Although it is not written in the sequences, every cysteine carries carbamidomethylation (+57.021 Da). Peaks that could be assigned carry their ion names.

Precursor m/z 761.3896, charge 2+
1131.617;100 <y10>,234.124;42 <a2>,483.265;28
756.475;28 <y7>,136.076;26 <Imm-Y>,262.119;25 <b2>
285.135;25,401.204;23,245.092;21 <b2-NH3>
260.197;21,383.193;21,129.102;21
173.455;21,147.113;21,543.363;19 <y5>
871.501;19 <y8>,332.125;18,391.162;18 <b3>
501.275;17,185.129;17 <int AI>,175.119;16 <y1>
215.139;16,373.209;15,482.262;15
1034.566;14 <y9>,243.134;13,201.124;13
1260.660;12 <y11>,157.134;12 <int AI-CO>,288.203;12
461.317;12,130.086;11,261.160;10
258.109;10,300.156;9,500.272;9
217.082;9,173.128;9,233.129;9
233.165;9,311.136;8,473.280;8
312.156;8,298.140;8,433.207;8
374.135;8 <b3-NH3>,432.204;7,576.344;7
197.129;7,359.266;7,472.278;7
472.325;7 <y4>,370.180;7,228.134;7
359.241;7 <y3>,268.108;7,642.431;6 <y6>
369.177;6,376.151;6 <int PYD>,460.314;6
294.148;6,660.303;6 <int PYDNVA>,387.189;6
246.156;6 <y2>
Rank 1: NFEPYDNVAIIAR
How sure: 0.99
Modifications: none
Chemical formula: C69H104N18O21
Calculated monoisotopic mass: 1520.7623 Da
Bonds covered: 11 of 12
Order not shown by the fragments: N1-F2

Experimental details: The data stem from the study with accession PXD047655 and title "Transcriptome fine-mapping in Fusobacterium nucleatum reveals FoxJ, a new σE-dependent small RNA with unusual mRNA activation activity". Species: Fusobacterium nucleatum subsp. nucleatum ATCC 23726. The sample: strain: ATCC 23726; material: cells; genome: NZ_CP028109.1. Enzyme used for proteolysis: trypsin. Tandem mass spectra were obtained on Orbitrap Fusion by means of HCD fragmentation.